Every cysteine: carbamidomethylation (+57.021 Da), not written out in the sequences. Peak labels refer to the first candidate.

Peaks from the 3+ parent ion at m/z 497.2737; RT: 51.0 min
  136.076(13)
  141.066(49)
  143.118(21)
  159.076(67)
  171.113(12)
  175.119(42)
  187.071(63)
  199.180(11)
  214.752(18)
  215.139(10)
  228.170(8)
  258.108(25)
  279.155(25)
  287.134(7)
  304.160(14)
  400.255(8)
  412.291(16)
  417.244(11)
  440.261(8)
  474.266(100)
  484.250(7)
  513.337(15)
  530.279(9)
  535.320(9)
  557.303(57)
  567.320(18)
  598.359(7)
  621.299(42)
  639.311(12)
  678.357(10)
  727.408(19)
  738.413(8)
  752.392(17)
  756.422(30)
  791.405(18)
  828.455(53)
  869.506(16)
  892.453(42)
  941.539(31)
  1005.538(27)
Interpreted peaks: y1 +R (175.119), y2 +E (304.160), y3 +I (417.244), y4 +G (474.266), y5 +M[+15.9949] (621.299), y7 +GL (791.405), y8 +T (892.453), y9 +I (1005.538), y10^2 +K (567.320), b2 +GE (187.071), b3 +A (258.108), b6 +VKI (598.359), b8 +TG (756.422), b9 +L (869.506), y2-NH3 (287.134), y5-CH4SO (557.303), y7-CH4SO (727.408), y8-CH4SO (828.455), y9-CH4SO (941.539), y10-CH4SO^2 (535.320), b8-H2O (738.413), a2 (159.076), internal AV-CO (143.118), internal AV (171.113), internal IT (215.139), internal VK (228.170), internal KITG (400.255), internal AVKI (412.291)
Proposed peptides:
1) GEAVKITGLM[+15.9949]GIER - secure, 99%
Mods: oxidation on M10
Chemical formula: C63H112N18O21S
Explained intensity: 80%
Backbone bonds with an ion: 12 of 13
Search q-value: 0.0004
Precursor neutral mass: 1488.799 Da

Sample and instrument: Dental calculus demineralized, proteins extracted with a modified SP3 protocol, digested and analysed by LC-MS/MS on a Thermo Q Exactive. Experimental condition: organism: Homo sapiens (ancient); material: dental calculus; extract: demineralized, SP3 protein extraction. enzyme=trypsin. Mass spectrometer: Q Exactive.